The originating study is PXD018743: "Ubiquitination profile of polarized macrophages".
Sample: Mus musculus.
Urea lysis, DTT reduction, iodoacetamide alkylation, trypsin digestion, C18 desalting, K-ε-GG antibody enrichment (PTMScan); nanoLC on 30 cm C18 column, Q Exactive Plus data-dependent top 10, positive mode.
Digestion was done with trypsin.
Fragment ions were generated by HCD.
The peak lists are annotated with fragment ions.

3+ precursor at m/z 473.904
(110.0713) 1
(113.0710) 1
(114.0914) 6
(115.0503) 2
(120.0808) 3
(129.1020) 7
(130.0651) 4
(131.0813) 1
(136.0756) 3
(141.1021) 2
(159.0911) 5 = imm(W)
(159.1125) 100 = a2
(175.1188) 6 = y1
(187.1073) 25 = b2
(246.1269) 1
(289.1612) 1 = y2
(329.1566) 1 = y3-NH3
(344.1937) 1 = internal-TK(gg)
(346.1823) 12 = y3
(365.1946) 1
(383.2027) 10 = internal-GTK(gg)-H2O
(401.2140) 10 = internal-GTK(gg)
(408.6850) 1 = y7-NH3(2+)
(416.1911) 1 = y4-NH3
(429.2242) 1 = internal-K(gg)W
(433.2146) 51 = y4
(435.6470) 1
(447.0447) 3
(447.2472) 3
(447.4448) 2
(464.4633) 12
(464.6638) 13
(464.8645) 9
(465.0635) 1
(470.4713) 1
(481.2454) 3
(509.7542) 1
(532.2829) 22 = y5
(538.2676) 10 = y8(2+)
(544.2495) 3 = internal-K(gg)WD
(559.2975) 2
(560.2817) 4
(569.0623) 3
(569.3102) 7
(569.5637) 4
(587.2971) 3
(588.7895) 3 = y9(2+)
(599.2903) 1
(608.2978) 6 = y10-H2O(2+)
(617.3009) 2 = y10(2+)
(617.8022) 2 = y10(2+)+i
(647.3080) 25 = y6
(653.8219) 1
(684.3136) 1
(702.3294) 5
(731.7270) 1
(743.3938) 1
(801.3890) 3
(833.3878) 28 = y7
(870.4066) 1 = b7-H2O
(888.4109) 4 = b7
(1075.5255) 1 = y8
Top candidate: SVGTK(gg)WDVSGNR
How sure: firm, 99%
Monoisotopic mass: 1418.6902 Da
Intensity explained: 73%
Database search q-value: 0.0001
Organism: Mus musculus
Precursor neutral mass: 1418.690 Da
Order not shown by the fragments: S1-V2